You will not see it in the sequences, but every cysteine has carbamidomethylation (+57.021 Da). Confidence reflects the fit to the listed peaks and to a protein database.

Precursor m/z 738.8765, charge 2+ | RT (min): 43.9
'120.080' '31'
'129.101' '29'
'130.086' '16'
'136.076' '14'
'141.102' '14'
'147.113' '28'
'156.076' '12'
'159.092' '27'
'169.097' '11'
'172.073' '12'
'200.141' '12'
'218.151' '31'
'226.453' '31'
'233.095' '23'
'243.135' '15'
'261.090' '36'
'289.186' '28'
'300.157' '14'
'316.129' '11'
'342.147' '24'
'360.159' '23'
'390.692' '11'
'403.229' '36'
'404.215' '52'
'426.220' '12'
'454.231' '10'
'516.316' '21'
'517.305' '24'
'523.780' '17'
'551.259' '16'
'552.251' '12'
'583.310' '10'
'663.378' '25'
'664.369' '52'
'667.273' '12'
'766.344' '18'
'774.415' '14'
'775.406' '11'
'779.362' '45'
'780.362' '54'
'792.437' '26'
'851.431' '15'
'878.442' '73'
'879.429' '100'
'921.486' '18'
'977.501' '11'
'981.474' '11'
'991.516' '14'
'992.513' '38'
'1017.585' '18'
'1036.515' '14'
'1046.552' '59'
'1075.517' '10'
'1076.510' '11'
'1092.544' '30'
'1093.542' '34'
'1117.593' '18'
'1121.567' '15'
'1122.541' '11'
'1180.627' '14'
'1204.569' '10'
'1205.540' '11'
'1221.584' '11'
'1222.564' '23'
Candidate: EMVAPADAVFLDAK - 85%
Mods: none | Monoisotopic mass: 1475.7330 Da | Intensity explained: 24% | Bond coverage: 5 of 13 | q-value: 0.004 | Precursor neutral mass: 1475.738 Da | Stretches of unproven order: E1-M2, P5-D12
Annotation: 1046.55 y10, 261.09 b2, 120.08 F immonium, 218.15 y2, 129.10 y1-18, 147.11 y1, 342.15 b3-18, 233.10 a2, 360.16 b3, 1117.59 y11, 523.78 y10^2, 130.09 y1-17, 200.14 y2-18, 454.23 internal PADAV
Probably co-isolated: LGEHNIDVLEGNEQFINAAK [z=3] - 289.19 y3, 300.16 b3, 403.23 y4, 516.32 y5, 551.26 b5, 663.38 y6, 878.44 b8, 991.52 b9

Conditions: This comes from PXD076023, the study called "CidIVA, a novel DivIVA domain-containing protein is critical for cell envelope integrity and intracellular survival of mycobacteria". The study examines the function of DivIVA-domain proteins of Mycobacterium smegmatis, here the interaction partners of Msm5083 in lipid biogenesis. Anti-FLAG immunoprecipitates from a strain expressing 3XFLAG-tagged Msm5083 and from a control strain carrying the empty 3XFLAG vector, both grown 12 h, were compared in four biological replicates each. The sample: organism: Mycobacterium smegmatis; material: cell lysate immunoprecipitate; treatment: anti-FLAG pull-down; time: 12 h growth. Proteins were subjected to digestion with trypsin. Recorded with HCD fragmentation (instrument: orbitrap).